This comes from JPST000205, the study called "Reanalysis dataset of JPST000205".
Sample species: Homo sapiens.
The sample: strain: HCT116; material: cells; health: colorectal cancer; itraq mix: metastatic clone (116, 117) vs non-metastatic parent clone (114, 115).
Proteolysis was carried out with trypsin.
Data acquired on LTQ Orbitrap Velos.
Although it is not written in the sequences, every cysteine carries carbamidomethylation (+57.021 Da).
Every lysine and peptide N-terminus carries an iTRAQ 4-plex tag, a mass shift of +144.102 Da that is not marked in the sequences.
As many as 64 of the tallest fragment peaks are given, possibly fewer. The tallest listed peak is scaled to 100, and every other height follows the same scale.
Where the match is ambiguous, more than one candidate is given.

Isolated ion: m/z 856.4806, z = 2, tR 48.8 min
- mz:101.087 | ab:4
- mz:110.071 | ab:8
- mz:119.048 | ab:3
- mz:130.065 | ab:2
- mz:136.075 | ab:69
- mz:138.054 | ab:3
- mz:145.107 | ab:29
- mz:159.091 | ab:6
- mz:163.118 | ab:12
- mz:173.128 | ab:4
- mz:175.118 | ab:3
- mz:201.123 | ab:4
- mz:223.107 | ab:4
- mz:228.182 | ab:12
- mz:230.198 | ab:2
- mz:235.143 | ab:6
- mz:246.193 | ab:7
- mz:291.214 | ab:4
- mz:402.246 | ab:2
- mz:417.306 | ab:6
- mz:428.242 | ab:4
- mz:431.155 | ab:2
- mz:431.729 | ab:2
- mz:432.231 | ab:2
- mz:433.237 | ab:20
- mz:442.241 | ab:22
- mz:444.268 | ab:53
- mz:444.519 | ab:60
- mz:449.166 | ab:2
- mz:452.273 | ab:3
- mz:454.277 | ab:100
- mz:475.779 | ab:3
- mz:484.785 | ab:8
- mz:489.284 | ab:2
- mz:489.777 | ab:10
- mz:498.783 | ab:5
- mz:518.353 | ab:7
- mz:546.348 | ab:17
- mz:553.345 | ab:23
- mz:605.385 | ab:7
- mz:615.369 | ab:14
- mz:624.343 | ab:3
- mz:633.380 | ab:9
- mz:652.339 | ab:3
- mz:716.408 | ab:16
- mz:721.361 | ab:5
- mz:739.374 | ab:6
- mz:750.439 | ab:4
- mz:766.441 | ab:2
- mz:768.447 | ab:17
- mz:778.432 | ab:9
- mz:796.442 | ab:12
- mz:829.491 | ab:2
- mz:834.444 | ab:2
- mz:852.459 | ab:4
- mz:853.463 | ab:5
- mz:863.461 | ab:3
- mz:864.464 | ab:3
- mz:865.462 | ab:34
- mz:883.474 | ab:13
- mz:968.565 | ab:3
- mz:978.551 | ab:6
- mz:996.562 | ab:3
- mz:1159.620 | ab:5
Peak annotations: y1 +K (291.21), y2 +Y (454.28), y3 +V (553.35), y4 +Y (716.41), y5 +I (829.49), b1 +K (417.31), b2 +E (546.35), b3 +S (633.38), b4 +Y (796.44), b5 +S (883.47), b5^2 (442.24), b6 +I (996.56), b6^2 (498.78), b7 +Y (1159.62), b3-H2O (615.37), b4-H2O (778.43), b5-H2O (865.46), b5-H2O^2 (433.24), b6-H2O (978.55), b6-H2O^2 (489.78), a2 (518.35), a3 (605.39), a4 (768.45), a6 (968.57), int(SI-CO) (173.13), int(SI) (201.12), imm(Y) (136.08)
Possible identities: {"KESYSIYVYK": "confident, 99%"}
Molecular formula: C73[13C]9H126N15[15N]3O21 | Precursor mass error: -5.3 ppm | Matched intensity: 61% | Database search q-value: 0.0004